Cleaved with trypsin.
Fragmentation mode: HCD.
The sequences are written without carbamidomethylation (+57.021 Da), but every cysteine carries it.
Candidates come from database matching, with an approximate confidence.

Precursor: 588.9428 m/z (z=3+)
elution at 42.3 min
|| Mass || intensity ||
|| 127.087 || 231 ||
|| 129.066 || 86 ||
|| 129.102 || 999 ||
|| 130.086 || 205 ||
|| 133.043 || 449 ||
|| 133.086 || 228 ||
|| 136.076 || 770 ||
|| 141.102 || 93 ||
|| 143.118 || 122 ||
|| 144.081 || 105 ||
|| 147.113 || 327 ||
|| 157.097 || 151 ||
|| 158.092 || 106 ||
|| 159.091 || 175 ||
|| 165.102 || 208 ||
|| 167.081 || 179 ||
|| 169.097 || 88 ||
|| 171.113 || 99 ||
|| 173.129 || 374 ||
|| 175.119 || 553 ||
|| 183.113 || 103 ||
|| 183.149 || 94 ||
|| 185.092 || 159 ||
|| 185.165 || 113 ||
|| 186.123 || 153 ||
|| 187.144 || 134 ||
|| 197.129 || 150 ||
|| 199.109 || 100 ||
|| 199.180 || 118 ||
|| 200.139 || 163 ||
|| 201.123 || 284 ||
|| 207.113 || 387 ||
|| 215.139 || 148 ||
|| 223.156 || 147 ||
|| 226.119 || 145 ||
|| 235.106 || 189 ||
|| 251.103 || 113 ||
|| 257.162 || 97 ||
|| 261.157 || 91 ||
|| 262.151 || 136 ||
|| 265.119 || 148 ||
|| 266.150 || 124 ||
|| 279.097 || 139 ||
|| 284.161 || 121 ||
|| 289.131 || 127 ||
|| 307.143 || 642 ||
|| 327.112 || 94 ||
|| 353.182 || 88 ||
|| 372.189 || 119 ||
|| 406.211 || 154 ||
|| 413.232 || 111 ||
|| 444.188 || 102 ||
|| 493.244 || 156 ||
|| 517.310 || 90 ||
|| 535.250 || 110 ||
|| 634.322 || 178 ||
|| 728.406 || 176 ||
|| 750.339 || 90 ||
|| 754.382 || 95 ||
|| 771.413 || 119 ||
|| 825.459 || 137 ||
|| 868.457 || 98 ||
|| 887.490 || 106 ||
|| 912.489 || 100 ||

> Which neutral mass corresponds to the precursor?
Using (m/z − 1.00728) × 3, the mass is 1763.807 Da.

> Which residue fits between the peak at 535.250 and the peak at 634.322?
Observed difference: 99.072. Matching residue: valine (V). Residue mass: 99.068.

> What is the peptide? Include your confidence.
{"AGKDYVFSFCPSVCK": 0.99}

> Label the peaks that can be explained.
129.07 -> b2 | 129.10 -> y1-H2O | 130.09 -> y1-NH3 | 133.04 -> imm(C(cam)) | 136.08 -> imm(Y) | 147.11 -> y1 | 257.16 -> b3 | 266.15 -> internal-PSV-H2O | 284.16 -> internal-PSV | 289.13 -> y2-H2O | 307.14 -> y2 | 372.19 -> b4 | 406.21 -> y3 | 444.19 -> internal-CPSV | 493.24 -> y4 | 535.25 -> b5 | 634.32 -> b6

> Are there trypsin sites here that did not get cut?
1: after K3.

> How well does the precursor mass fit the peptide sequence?
Against the calculated m/z of 588.9410, the error is +3.1 ppm.